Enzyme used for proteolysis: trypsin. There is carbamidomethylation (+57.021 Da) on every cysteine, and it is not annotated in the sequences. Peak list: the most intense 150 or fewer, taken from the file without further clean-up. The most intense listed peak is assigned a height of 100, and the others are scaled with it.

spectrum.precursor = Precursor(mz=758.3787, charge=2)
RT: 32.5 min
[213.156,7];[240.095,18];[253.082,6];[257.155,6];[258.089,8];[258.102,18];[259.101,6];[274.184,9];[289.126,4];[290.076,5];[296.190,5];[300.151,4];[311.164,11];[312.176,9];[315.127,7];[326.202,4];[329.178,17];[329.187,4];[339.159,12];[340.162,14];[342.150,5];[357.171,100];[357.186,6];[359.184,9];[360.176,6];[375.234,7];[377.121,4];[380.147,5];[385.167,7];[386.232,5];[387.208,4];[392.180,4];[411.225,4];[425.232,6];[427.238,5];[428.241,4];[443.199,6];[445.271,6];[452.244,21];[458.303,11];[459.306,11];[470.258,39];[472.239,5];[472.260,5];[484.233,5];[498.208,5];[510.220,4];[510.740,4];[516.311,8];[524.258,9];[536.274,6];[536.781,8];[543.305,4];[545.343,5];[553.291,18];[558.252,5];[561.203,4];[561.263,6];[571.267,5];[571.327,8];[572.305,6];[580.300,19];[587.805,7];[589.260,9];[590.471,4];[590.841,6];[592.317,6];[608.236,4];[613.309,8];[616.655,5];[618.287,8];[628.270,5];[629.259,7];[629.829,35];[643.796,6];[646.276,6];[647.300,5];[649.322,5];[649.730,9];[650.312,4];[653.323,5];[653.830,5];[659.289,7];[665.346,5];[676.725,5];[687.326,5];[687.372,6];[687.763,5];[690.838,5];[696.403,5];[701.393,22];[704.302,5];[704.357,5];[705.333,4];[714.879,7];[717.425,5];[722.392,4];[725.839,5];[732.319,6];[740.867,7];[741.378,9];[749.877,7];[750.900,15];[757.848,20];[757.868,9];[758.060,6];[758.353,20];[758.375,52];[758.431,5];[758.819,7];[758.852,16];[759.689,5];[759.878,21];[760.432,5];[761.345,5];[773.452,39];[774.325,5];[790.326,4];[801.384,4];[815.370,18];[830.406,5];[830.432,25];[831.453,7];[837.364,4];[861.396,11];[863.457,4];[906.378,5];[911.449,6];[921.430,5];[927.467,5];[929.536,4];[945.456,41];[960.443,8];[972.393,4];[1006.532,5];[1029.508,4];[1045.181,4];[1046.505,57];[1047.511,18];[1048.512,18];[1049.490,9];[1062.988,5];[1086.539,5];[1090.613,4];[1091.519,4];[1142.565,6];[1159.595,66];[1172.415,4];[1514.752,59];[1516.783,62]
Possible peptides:
#1 EGAVITDENEAIVR (almost certain, 99%)
Modified residues: none
Explained intensity: 42%
Cleavages seen: 9 of 13
Precursor neutral mass: 1514.743 Da
Order taken from the database: E1-G2, N9-E10, A11-I12, V13-R14
Matched peaks:
  213.156 internal-VI
  240.095 b3-H2O
  257.155 y2-NH3
  258.102 b3
  274.184 y2
  315.127 internal-NEA
  329.178 a4
  339.159 b4-H2O
  357.171 b4
  452.244 b5-H2O
  458.303 y4
  470.258 b5
  553.291 b6-H2O
  580.300 y10++
  629.829 y11++
  665.346 y12++
  701.393 y6
  749.877 p-NH3++
  758.375 p++
  815.370 b8
  830.432 y7
  945.456 y8
  1046.505 y9
  1047.511 y9 iso1
  1048.512 y9 iso2
  1142.565 y10-NH3
  1159.595 y10